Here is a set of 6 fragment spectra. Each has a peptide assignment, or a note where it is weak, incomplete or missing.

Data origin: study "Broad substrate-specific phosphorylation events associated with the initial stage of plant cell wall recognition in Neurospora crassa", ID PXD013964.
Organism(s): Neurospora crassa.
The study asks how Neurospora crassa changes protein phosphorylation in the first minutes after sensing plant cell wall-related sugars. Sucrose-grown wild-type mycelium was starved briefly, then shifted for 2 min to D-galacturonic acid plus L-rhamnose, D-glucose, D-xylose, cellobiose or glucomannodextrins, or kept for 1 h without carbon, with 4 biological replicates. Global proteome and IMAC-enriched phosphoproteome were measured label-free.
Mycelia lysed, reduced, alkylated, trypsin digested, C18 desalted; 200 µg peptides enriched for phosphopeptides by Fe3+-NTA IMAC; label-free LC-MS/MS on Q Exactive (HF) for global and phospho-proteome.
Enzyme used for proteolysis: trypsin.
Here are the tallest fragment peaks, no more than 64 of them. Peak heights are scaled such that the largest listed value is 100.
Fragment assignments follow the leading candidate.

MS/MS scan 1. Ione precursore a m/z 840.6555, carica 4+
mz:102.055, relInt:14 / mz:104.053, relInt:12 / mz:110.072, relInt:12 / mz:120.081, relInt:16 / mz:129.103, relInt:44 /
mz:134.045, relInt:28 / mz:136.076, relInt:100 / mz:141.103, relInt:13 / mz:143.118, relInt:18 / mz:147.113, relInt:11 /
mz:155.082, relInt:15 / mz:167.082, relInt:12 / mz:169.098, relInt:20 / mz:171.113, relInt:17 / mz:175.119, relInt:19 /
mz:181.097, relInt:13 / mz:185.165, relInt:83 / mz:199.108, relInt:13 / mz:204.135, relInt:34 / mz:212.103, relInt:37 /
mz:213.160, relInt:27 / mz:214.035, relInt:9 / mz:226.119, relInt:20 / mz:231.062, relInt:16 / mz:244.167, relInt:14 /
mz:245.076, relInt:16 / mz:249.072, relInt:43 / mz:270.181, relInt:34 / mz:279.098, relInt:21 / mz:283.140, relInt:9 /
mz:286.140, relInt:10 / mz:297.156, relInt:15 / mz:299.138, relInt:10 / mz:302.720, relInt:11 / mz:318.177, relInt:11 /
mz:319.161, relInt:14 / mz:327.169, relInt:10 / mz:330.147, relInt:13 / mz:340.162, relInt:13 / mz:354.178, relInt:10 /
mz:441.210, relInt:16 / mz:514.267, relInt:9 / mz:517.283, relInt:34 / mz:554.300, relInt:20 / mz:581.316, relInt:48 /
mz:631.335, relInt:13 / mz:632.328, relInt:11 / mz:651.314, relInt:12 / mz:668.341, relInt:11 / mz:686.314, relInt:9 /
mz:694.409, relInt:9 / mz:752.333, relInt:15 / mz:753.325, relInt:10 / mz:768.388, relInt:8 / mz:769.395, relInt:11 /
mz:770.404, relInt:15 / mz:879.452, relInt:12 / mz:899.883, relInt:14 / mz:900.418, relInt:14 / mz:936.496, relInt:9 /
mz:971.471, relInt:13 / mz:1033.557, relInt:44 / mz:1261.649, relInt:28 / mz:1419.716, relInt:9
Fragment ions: y5 = 581.316 | y10 = 1033.557 | int. GPG = 212.103 | y10^2+ = 517.283 | y12 = 1261.649 | b6-H3PO4 = 554.300 | int. PAG = 226.119 | y1 = 175.119 | b5-H3PO4 = 441.210 | int. PGAA = 297.156 | int. PTM = 330.147 | y12^2+ = 631.335 | int. NPAG = 340.162 | imm(H) = 110.072 | imm(M) = 104.053 | b7-H3PO4 = 668.341 | b4-H3PO4 = 327.169 | y14 = 1419.716 | y6 = 694.409 | int. NPA = 283.140 | int. PTMIA = 514.267 | y9 = 936.496
Assignment: S(+79.97)GSLNINPNPAGPGAAPTMIASPMPGGQLPATHR [0.55]; else SGS(+79.97)LNINPNPAGPGAAPTMIASPMPGGQLPATHR [0.30]
The fragments leave the site open.
Source protein: Spindle poison sensitivity protein Scp3 (NCU05007, Q7RWD0); Precursor neutral mass: 3358.593 Da

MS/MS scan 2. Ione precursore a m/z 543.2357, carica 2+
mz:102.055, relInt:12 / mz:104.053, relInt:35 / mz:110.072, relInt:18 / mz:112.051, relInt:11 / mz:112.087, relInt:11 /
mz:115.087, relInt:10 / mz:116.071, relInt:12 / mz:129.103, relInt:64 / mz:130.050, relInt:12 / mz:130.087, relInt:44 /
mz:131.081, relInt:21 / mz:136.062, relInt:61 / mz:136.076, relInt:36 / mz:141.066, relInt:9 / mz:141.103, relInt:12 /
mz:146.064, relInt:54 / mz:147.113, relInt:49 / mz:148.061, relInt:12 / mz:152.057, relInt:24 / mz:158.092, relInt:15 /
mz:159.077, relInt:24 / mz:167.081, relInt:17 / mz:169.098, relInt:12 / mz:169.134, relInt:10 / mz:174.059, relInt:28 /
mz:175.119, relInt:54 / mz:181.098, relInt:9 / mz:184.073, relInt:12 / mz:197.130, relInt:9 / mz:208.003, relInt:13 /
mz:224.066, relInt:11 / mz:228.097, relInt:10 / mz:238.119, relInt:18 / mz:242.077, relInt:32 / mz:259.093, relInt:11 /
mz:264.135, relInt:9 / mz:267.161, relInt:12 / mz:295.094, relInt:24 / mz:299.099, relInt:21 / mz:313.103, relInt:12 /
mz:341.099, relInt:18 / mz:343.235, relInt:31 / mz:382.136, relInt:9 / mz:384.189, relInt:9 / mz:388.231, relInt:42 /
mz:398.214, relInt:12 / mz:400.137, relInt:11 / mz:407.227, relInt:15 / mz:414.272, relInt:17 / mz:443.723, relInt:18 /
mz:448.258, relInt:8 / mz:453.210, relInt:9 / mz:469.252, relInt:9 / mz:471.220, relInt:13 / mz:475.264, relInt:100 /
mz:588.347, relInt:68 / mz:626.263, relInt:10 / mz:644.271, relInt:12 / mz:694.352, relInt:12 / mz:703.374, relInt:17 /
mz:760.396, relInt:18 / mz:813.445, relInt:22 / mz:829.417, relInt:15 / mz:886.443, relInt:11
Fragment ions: y5 = 475.264 | y6 = 588.347 | y1 = 175.119 | y4 = 388.231 | b2 = 159.077 | a2 = 131.081 | y8 = 760.396 | y10-H3PO4^2+ = 443.723 | y7 = 703.374 | y9-H3PO4 = 829.417 | y1-NH3 = 158.092 | y10-H3PO4 = 886.443 | imm(R-NH3) = 112.087 | b3-H3PO4 = 228.097 | b2-H2O = 141.066
Assignment: TGS(+79.97)GDLSGGVR [0.99]
Modifications: phosphorylation on S3; Backbone bonds with an ion: 7 of 10; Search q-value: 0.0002; Source protein: Uncharacterized protein (NCU04227, Q1K6U6); Precursor neutral mass: 1084.457 Da

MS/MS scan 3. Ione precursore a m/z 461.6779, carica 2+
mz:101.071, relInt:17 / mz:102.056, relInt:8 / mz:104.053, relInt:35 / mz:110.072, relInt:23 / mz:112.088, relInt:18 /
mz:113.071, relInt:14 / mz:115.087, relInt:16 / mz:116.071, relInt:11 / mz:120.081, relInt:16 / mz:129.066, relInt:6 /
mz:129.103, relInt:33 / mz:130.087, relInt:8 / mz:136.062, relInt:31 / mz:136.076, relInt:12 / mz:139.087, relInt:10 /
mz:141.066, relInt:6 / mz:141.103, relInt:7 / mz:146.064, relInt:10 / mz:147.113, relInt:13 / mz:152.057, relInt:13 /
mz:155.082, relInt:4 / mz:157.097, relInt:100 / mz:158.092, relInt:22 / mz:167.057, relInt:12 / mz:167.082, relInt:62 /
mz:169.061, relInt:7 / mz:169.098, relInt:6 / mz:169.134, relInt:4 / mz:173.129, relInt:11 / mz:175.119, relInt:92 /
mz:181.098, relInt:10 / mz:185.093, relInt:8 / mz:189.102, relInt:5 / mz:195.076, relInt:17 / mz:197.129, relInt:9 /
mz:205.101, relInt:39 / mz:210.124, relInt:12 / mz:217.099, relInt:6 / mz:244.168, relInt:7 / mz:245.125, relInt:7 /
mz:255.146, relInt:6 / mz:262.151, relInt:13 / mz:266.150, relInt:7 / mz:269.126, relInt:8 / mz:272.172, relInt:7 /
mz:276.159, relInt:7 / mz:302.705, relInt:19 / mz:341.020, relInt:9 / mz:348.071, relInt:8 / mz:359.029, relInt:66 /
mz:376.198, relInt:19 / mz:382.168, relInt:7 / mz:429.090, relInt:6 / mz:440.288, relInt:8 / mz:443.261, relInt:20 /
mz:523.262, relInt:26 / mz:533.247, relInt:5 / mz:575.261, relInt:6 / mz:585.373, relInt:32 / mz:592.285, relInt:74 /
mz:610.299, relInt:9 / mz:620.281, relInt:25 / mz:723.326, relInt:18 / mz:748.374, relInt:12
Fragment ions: y1 = 175.119 | y5-H3PO4 = 592.285 | a2 = 205.101 | imm(M) = 104.053 | y4 = 523.262 | y1-NH3 = 158.092 | y3 = 376.198 | imm(R-NH3) = 112.088 | y6-H3PO4 = 723.326 | imm(F) = 120.081 | y2 = 262.151 | y2-NH3 = 245.125
Assignment: TMS(+79.97)FNSR [0.95]
Modifications: phosphorylation on S3; Backbone bonds with an ion: 4 of 6; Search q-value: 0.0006; Source protein: Sec7 domain-containing protein (NCU02347, Q7S408); Precursor neutral mass: 921.341 Da

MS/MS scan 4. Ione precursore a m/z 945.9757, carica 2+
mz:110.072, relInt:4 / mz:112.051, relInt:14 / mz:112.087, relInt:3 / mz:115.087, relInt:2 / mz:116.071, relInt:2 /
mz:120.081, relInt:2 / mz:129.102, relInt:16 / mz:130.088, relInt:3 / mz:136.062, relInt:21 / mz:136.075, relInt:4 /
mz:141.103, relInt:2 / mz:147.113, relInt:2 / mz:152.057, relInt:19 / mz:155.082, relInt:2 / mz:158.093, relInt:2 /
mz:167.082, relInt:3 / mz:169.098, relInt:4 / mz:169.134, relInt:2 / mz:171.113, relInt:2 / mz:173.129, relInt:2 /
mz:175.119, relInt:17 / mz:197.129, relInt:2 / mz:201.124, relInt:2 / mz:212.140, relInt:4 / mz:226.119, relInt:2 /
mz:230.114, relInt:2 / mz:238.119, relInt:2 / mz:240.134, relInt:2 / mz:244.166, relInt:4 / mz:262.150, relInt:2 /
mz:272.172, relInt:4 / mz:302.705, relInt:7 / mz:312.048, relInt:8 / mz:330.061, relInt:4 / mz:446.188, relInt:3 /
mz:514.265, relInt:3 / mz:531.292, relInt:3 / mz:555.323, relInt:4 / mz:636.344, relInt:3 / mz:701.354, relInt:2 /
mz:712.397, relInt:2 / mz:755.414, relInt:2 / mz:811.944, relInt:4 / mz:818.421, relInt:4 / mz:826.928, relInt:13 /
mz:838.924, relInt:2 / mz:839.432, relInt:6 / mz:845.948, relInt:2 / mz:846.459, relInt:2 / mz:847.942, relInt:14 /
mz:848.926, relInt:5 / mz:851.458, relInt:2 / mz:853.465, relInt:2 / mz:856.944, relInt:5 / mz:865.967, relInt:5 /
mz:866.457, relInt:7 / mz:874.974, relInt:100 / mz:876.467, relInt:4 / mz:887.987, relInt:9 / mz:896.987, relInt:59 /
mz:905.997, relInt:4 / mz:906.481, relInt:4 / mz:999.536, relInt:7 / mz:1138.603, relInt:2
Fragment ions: prec-H3PO4^2+ = 896.987 | y1 = 175.119 | y10 = 999.536 | y16^2+ = 811.944 | y5-NH3 = 514.265 | y5 = 531.292 | imm(R-NH3) = 112.087 | y1-NH3 = 158.093 | y17-H3PO4^2+ = 846.459 | y2 = 262.150 | y15^2+ = 755.414 | int. APA = 240.134 | y11-NH3 = 1138.603
Assignment: TS(+79.97)ISGPIRPTAQAPATSR [0.60]; else T(+79.97)SISGPIRPTAQAPATSR [0.25]
The fragments leave the site open.
Source protein: Uncharacterized protein (NCU06862, Q7S0F3); Precursor neutral mass: 1889.937 Da

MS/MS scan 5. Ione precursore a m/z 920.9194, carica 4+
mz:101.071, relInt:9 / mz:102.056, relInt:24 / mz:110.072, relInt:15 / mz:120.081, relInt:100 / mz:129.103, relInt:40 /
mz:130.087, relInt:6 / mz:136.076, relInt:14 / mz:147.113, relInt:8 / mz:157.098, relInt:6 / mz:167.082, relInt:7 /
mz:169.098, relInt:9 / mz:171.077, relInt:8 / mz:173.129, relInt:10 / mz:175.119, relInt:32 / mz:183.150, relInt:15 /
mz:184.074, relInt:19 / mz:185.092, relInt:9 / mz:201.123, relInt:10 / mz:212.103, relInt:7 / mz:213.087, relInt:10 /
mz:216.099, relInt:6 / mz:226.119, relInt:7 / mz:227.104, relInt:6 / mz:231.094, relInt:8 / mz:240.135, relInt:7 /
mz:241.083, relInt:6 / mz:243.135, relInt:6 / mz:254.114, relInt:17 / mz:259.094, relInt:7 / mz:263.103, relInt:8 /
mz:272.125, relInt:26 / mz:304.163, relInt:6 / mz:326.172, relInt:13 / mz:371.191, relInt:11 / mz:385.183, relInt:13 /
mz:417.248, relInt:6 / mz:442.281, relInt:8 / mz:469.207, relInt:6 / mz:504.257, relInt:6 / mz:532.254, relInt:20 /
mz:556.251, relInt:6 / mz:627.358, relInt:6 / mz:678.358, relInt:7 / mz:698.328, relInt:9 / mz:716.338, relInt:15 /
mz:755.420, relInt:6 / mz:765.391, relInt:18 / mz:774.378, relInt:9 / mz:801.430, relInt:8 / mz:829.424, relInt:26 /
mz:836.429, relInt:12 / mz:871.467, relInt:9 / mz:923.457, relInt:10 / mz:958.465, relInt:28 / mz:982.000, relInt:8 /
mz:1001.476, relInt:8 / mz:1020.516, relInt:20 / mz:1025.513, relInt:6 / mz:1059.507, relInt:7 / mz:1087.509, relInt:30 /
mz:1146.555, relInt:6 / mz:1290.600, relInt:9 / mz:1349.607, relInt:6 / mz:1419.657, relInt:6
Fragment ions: imm(F) = 120.081 | y1 = 175.119 | b9 = 1087.509 | b8 = 958.465 | b7 = 829.424 | imm(E) = 102.056 | b4 = 532.254 | y9 = 1020.516 | y6 = 765.391 | b6 = 716.338 | b3 = 385.183 | y7 = 836.429 | int. SL = 201.123 | int. SL-CO = 173.129 | y8 = 923.457 | y15-H3PO4^2+ = 774.378 | imm(Q) = 101.071 | int. PS = 185.092 | y13-H3PO4 = 1290.600 | b6-H2O = 698.328 | a7 = 801.430 | int. FD = 263.103 | a9 = 1059.507 | int. PS-H2O = 167.082 | int. EE = 259.094 | y5 = 678.358 | a4 = 504.257 | b11 = 1349.607 | int. EE-H2O = 241.083 | y14-H3PO4 = 1419.657 | y3 = 417.248 | int. SGA = 216.099 | int. LE = 243.135 | y2 = 304.163 | y11-H3PO4 = 1146.555 | int. PS-CO = 157.098
Assignment: (+42.01)-ADRFPSLEEFDSGAQTEIKEGSGS(+79.97)PSASNFLER [0.95]
Modifications: acetylation on the N-terminus and phosphorylation on S24; Backbone bonds with an ion: 15 of 32; Source protein: Clathrin light chain (NCU04115, Q1K7N3); Precursor neutral mass: 3679.648 Da

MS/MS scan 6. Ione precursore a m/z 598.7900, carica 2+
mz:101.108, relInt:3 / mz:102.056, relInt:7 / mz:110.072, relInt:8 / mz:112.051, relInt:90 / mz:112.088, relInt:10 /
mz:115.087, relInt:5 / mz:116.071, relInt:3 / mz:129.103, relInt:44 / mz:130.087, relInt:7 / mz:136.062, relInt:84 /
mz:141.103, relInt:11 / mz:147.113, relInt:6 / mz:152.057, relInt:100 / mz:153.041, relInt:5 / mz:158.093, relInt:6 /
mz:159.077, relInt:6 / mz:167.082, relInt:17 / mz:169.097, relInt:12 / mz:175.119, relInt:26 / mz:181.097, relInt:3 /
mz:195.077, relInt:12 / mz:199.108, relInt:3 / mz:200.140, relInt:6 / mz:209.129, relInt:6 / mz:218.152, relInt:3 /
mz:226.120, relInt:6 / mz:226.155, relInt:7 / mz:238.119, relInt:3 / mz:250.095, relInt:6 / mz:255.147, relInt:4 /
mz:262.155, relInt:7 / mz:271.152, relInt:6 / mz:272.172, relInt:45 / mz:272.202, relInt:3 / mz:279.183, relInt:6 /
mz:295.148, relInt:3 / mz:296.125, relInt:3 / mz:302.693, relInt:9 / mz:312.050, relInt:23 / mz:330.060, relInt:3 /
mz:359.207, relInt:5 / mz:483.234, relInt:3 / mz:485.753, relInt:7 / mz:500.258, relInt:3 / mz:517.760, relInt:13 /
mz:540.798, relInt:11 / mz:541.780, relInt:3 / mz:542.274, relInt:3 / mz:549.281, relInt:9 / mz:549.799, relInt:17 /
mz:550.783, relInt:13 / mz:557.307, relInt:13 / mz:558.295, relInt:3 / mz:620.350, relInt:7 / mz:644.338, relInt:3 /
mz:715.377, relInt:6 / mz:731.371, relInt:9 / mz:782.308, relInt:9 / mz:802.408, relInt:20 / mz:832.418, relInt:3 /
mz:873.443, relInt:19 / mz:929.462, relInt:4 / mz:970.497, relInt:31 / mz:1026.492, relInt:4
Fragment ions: y2 = 272.172 | y10-H3PO4 = 970.497 | y1 = 175.119 | y8-H3PO4 = 802.408 | y9-H3PO4 = 873.443 | prec-H3PO4^2+ = 549.799 | imm(R-NH3) = 112.088 | b2 = 226.155 | y10-H3PO4^2+ = 485.753 | b3-H2O = 279.183 | y7-H3PO4 = 715.377 | y1-NH3 = 158.093 | b2-NH3 = 209.129 | y3 = 359.207 | y2-NH3 = 255.147 | a1 = 101.108
Assignment: KPASSST(+79.97)VSPR [0.45]; else KPASSSTVS(+79.97)PR [0.20]; else KPASS(+79.97)STVSPR [0.15]; else KPASSS(+79.97)TVSPR [0.15]
The fragments leave the site open.
Source protein: ELK domain-containing protein (NCU04826, Q7S6K9); Precursor neutral mass: 1195.565 Da